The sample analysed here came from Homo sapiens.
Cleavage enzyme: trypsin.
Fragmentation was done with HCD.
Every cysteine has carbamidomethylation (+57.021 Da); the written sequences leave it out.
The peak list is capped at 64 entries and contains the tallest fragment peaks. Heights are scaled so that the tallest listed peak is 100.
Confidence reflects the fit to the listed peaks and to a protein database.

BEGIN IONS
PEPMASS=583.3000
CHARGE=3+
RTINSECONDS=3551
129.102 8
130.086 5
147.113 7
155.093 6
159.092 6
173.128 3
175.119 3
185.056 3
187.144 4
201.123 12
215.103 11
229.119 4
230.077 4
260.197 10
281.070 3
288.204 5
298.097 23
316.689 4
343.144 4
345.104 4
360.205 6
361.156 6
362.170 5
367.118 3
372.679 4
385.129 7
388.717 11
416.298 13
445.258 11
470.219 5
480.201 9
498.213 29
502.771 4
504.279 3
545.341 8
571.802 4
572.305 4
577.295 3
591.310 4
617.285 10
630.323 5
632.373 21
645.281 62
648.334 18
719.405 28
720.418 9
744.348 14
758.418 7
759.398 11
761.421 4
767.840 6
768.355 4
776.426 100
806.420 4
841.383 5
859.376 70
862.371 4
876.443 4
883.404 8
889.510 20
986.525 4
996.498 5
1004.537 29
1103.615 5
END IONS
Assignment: HCSLFVDLGSSELRK
Confidence in the match: 99%
Mods: only the fixed ones | Formula: C75H122N22O24S | Theoretical neutral mass: 1746.8723 Da | Mass error: +3.4 ppm | Share of listed intensity explained: 81% | Protein: Dedicator of cytokinesis protein 4 (DOCK4, Q8N1I0) | Precursor neutral mass: 1746.878 Da | Residues whose order the peaks leave open: H1-C2, L13-R14
Assignments: y1 (147.113), y3 (416.298), y4 (545.341), y5 (632.373), y5++ (316.689), y6 (719.405), y6++ (360.205), y7 (776.426), y7++ (388.717), y8 (889.510), y8++ (445.258), y9 (1004.537), y9++ (502.771), y10 (1103.615), b2 (298.097), b3 (385.129), b4 (498.213), b5 (645.281), b6 (744.348), b6++ (372.679), b7 (859.376), y1-H2O (129.102), y1-NH3 (130.086), y7-H2O (758.418), y7-NH3 (759.398), y9-H2O (986.525), b3-H2O (367.118), b4-H2O (480.201), a4 (470.219), a5 (617.285), parent-H2O+++ (577.295), SL-CO internal (173.128), SL internal (201.123), VD internal (215.103), DL internal (229.119), CSL-H2O internal (343.144), CSL internal (361.156), FVD internal (362.170)